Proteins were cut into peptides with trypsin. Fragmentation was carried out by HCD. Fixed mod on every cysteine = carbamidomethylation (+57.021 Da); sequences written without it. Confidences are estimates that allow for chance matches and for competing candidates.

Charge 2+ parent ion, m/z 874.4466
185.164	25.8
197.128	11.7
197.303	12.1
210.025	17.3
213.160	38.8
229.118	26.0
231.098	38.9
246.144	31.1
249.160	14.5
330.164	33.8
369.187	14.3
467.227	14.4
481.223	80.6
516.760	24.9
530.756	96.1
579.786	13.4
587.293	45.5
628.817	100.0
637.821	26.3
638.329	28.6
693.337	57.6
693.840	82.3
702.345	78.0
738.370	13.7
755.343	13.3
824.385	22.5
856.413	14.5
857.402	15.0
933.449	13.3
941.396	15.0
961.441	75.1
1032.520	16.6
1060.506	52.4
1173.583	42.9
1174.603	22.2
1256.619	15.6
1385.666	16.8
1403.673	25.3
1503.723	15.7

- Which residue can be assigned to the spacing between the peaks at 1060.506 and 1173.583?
  The step is 113.077; leucine or isoleucine (L/I) has residue mass 113.084 and matches it.

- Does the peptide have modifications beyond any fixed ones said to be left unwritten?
  Nope.

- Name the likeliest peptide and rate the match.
  VLETHEDHVITEVLN
Match confidence: near certain, 99%
Not ruled out: none close

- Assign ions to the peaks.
  246.144 (y_2) | 213.160 (b_2) | 824.385 (b_7) | 961.441 (b_8) | 481.223 (b_8(2+)) | 1060.506 (b_9) | 530.756 (b_9(2+)) | 1173.583 (b_10) | 587.293 (b_10(2+)) | 637.821 (b_11(2+)) | 1403.673 (b_12) | 702.345 (b_12(2+)) | 229.118 (y_2-17) | 1256.619 (b_11-18) | 628.817 (b_11-18(2+)) | 1385.666 (b_12-18) | 693.337 (b_12-18(2+)) | 185.164 (a_2) | 231.098 (int(ET)) | 330.164 (int(TEV)) | 693.840 (b_12-18(2+) iso1)

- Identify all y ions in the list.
  y2.

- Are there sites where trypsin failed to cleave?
  No.

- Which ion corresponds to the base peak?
  Identity of m/z 628.817: b_11-18(2+) - the first 11 residues (VLETHEDHVIT), charge 2+ after loss of water.

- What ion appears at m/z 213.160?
  The peak at m/z 213.160 is the ion b_2, which here means the first 2 residues (VL), charge 1+.